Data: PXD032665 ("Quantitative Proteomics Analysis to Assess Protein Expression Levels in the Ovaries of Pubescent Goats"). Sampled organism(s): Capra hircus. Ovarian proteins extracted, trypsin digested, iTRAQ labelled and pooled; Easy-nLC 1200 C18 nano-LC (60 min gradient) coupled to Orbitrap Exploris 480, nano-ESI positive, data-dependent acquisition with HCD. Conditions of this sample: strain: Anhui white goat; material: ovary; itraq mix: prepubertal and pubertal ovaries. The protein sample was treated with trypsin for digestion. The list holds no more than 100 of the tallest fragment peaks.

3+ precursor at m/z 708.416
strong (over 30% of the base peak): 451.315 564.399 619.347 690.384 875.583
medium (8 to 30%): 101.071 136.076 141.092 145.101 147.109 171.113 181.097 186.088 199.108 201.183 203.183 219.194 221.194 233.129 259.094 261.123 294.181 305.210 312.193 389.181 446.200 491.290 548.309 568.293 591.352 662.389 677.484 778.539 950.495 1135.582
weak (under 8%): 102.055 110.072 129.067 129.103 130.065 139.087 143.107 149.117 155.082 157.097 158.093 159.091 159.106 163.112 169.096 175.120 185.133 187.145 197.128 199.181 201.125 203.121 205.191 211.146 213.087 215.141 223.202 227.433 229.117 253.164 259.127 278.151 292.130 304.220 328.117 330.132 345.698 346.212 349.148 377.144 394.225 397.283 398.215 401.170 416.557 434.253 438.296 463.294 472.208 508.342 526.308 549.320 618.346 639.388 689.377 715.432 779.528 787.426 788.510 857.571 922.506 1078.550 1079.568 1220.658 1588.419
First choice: [+304.2054]-WGAAPYQGLPTLLK[+304.2054]
Confidence: high
Modifications: an iTRAQ 8-plex tag on the N-terminus and an iTRAQ 8-plex tag on K14
Formula: C87[13C]14H159N23[15N]2O24
Calculated monoisotopic mass: 2122.2400 Da
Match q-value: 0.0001
Stretches of unproven order: none
Fragment annotation: 451.315 y1; 564.399 y2; 677.484 y3; 778.539 y4; 875.583 y5; 438.296 y5 2+; 491.290 b1; 548.309 b2; 619.347 b3; 690.384 b4; 787.426 b5; 950.495 b6; 1078.550 b7; 1135.582 b8; 857.571 y5-H2O; 463.294 a1; 591.352 a3; 662.389 a4; 922.506 a6; 129.067 internal GA; 158.093 internal QG-CO; 169.096 internal AP; 171.113 internal GL; 181.097 internal PT-H2O; 186.088 internal QG; 199.108 internal PT; 233.129 internal PY-CO; 261.123 internal PY; 292.130 internal YQ; 349.148 internal YQG; 389.181 internal PYQ; 446.200 internal PYQG; 101.071 imm(Q); 136.076 imm(Y); 159.091 imm(W); 305.210 intact tag